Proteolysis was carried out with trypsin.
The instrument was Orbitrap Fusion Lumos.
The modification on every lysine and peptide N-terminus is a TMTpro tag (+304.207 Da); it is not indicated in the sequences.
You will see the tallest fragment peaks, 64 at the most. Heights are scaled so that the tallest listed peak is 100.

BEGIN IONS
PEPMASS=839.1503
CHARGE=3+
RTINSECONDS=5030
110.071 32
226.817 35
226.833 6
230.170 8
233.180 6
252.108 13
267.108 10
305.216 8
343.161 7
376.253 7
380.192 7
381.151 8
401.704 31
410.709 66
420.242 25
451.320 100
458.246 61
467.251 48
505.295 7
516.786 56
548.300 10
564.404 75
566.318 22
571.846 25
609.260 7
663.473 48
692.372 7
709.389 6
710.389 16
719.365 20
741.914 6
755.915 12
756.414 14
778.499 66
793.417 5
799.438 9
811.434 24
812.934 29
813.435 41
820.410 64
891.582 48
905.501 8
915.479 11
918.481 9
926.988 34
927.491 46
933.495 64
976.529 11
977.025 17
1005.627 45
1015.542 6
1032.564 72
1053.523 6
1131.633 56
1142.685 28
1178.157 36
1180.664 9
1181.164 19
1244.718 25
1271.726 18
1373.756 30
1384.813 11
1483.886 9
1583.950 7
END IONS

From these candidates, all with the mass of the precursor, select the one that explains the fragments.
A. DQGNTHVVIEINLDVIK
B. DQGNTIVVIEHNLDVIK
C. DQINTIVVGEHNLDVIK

The answer is DQGNTIVVIEHNLDVIK, option B.

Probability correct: 99%
What each peak is: 451.320: y1, 564.404: y2, 1032.564: b7, 778.499: y4, 820.410: b5, 933.495: b6, 1131.633: b8, 663.473: y3, 891.582: y5, 927.491: b14²⁺+i, 1005.627: y6, 813.435: b12²⁺+i, 926.988: b14²⁺, 110.071: Imm-H, 1373.756: b10, 812.934: b12²⁺, 1142.685: y7, 1244.718: b9, 420.242: b1, 571.846: y7²⁺, 719.365: b4, 1271.726: y8, 977.025: b15²⁺+i, 756.414: b11²⁺+i, 252.108: int(HN), 755.915: b11²⁺, 1384.813: y9, 915.479: b6-H2O, 976.529: b15²⁺, 267.108: int(EH), 548.300: b2, 1483.886: y10, 918.481: b14-NH3²⁺, 905.501: a6, 381.151: int(EHN), 305.216: intact tag, 343.161: int(NLD), 380.192: int(IEH), 1015.542: b7-NH3